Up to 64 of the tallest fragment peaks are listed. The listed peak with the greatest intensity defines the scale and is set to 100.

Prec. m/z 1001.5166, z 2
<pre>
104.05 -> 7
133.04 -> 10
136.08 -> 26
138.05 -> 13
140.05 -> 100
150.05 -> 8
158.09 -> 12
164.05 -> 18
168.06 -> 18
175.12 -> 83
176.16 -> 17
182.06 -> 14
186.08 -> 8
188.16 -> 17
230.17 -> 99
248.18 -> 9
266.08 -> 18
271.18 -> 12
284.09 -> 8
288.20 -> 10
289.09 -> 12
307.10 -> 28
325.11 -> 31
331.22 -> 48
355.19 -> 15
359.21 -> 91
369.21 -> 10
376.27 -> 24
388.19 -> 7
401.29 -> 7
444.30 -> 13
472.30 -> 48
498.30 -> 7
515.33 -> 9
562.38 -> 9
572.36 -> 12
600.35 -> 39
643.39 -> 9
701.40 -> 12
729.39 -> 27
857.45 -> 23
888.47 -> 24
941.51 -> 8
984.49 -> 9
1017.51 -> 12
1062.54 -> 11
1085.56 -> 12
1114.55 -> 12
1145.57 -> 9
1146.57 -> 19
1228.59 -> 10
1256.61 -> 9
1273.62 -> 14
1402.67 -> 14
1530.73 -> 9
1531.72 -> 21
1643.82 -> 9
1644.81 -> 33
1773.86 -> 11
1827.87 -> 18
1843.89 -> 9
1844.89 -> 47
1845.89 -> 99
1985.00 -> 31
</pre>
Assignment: [+229.1629]-ELQEQQENMQNILR (confident)
Modifications: a TMT 6/10/11-plex tag on the N-terminus | Calculated mass: 2001.0152 Da | Precursor error: +1.7 ppm | Cleavages seen: 13 of 13 | Protein: Uncharacterized protein (NEMVEDRAFT_v1g213316, A7SJQ6) | Residues the ladder does not order: none
Peak annotations:
mz,ion
230.17,tag ion
359.21,b(1)
175.12,y(1)
331.22,a(1)
472.30,b(2)
600.35,b(3)
729.39,b(4)
888.47,y(7)
857.45,b(5)
1402.67,y(11)
1273.62,y(10)
444.30,a(2)
1114.55,b(7)
1017.51,y(8)
158.09,y(1)-NH3
271.18,y(2)-NH3
701.40,a(4)
572.36,a(3)
288.20,y(2)
1228.59,b(8)
1643.82,y(13)
1530.73,y(12)
515.33,y(4)
643.39,y(5)
1256.61,y(10)-NH3
1145.57,y(9)
104.05,M immonium
498.30,y(4)-NH3
401.29,y(3)

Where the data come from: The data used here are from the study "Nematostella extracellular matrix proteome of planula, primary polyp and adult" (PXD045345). Sampled organism(s): Nematostella vectensis. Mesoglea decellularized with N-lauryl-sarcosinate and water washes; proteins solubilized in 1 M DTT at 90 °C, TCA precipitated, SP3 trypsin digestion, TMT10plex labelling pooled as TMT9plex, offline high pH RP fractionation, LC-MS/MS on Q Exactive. Recorded for this sample: material: decellularized mesoglea (extracellular matrix). Protease for the digest: trypsin. Recorded on Q Exactive.